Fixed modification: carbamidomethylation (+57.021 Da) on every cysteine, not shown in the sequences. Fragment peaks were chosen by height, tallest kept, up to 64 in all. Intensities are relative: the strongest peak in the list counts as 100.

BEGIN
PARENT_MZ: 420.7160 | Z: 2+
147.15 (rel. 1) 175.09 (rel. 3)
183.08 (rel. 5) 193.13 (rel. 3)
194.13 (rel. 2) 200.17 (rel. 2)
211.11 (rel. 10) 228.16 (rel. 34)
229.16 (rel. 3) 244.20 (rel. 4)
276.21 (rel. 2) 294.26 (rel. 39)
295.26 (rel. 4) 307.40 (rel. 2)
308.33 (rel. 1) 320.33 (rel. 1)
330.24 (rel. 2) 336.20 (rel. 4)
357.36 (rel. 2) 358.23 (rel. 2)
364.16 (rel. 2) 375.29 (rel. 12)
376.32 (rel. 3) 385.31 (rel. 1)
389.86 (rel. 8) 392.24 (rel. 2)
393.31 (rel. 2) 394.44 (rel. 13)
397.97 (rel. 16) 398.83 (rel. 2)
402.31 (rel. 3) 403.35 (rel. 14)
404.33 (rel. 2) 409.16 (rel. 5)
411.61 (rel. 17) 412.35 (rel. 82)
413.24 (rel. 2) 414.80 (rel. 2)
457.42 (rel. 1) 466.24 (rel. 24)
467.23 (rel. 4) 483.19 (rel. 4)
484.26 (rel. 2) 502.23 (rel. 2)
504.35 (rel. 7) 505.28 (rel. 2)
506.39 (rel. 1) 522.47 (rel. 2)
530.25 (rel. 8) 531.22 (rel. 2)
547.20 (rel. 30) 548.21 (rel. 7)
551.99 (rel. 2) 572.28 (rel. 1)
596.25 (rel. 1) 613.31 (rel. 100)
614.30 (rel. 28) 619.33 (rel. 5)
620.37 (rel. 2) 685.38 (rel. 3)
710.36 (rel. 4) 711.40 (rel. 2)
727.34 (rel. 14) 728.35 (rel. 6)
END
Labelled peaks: 294.26 [y2+ +FK]; 409.16 [y3+ +D]; 466.24 [y4+ +G]; 613.31 [y5+ +F]; 727.34 [y6+ +N]; 228.16 [b2+ +LN]; 375.29 [b3+ +F]; 547.20 [b5+ +GD]; 710.36 [y6-NH3+]; 211.11 [b2-NH3+]; 530.25 [b5-NH3+]; 200.17 [a2+]; 411.61 [prec-H2O++]; 376.32 [b3+ isotope]; 467.23 [y4+ isotope]; 531.22 [b5-NH3+ isotope]; 548.21 [b5+ isotope]; 614.30 [y5+ isotope]; 711.40 [y6-NH3+ isotope]; 728.35 [y6+ isotope]
Match: LNFGDFK - 0.99
Modifications: none; Matched intensity: 61%; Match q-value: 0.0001; Order taken from the database: F6-K7

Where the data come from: Sample: Magallana gigas. Sample details: material: gill mitochondria; extract: phosphoprotein-enriched mitochondrial proteins. Protease used: trypsin. The fragment scans are low resolution (about ±0.5 m/z).